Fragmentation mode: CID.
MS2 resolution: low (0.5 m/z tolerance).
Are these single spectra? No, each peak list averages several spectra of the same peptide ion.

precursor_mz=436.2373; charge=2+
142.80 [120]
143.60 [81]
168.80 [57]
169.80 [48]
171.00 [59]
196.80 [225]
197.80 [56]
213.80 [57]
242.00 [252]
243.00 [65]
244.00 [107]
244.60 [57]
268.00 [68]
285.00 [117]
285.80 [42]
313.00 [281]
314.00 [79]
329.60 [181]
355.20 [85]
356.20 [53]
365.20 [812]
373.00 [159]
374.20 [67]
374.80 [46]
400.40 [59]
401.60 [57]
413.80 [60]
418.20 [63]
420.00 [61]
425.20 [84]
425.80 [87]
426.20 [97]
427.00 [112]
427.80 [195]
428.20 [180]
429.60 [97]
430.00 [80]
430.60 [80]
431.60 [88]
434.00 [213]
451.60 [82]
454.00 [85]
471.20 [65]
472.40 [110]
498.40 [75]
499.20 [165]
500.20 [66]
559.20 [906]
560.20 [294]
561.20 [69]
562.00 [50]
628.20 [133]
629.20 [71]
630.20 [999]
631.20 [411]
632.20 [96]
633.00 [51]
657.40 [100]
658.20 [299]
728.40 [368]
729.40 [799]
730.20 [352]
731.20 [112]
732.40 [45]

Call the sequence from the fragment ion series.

For the precursor at m/z 436.2373 in charge state 2+, the neutral mass is 870.460 Da.

With water plus a proton (19.018) as the starting point, the y ladder from the C-terminus reads:
y2 244.00: +224.98 = a gap consistent with K/Q + P
y3 373.00: +129.00 = E
y4 559.20: +186.20 = W
y5 630.20: +71.00 = A
y6 729.40: +99.20 = V
From: last y ion; to: whole peptide (MH+); difference: 142.07 = possibly A + A

b-ion series, N-terminus onward, starting at 1.007 (a proton):
b? 242.00: +240.99 = a gap consistent with K/Q + L/I
b? 313.00: +71.00 = A
b? 499.20: +186.20 = W
b? 628.20: +129.00 = E
Beyond the last b ion, up to the whole peptide (MH+, less water): 225.26 = a gap consistent with K/Q + P

Result: <gap 142.07>VAWE<gap 224.98>, incomplete where a mass is shown.

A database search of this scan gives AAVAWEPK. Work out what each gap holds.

- AA: calculated 142.074, observed 142.07
- PK: calculated 225.148, observed 224.98
Its calculated mass is 870.460 Da, and the precursor gives 870.460.

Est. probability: 0.99
Interpreted peaks:
| m/z | ion |
|---|---|
| 242.00 | b3+ |
| 244.00 | y2+ |
| 313.00 | b4+ |
| 365.20 | y6++ |
| 373.00 | y3+ |
| 427.00 | precursor-H2O++ |
| 499.20 | b5+ |
| 500.20 | b5+ M+1 |
| 559.20 | y4+ |
| 560.20 | y4+ M+1 |
| 628.20 | b6+ |
| 629.20 | b6+ M+1 |
| 630.20 | y5+ |
| 631.20 | y5+ M+1 |
| 729.40 | y6+ |